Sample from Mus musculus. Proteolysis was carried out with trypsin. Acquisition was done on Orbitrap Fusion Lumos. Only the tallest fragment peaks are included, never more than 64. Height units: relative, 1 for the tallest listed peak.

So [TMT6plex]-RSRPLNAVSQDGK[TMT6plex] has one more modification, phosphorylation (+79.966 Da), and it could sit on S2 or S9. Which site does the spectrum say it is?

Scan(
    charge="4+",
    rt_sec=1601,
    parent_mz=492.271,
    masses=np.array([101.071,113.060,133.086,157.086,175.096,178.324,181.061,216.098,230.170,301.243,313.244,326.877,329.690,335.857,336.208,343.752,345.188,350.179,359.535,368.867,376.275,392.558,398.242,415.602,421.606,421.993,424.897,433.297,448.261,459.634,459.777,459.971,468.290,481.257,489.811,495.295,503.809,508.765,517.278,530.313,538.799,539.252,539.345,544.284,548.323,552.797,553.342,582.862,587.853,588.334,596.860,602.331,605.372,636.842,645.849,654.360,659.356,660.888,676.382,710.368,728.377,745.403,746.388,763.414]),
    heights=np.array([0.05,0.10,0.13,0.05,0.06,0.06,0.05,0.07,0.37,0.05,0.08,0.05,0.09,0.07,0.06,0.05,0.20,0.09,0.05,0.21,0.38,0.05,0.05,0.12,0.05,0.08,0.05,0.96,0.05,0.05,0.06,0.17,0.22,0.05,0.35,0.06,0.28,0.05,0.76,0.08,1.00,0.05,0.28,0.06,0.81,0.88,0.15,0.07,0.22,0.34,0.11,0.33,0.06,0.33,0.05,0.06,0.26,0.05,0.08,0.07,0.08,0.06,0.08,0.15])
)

Site: S2. Peptide: [TMT6plex]-RS[Phospho]RPLNAVSQDGK[TMT6plex]. S2 fits b6(2+) at 517.278, b7(2+) at 552.797 and b8(2+) at 602.331; the alternative, S9, fails to.

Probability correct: 99%
Ion assignments: y1 376.275; y2 433.297; y3 548.323; y4 676.382; y5 763.414; b6(2+) 517.278; b6(3+) 345.188; b7(2+) 552.797; b7(3+) 368.867; b8(2+) 602.331; b9(2+) 645.849; y3-H2O 530.313; y4-NH3 659.356; y4-H2O(2+) 329.690; y5-H2O 745.403; y5-NH3 746.388; b6-H3PO4(2+) 468.290; b6-NH3(2+) 508.765; b7-H3PO4(2+) 503.809; b7-NH3(2+) 544.284; b8-H3PO4(2+) 553.342; b9-H3PO4(2+) 596.860; b9-H2O(2+) 636.842; b10-H3PO4(2+) 660.888; SQ internal 216.098; LNAV internal 398.242; PLNAV internal 495.295; Imm-Q 101.071; tag ion 230.170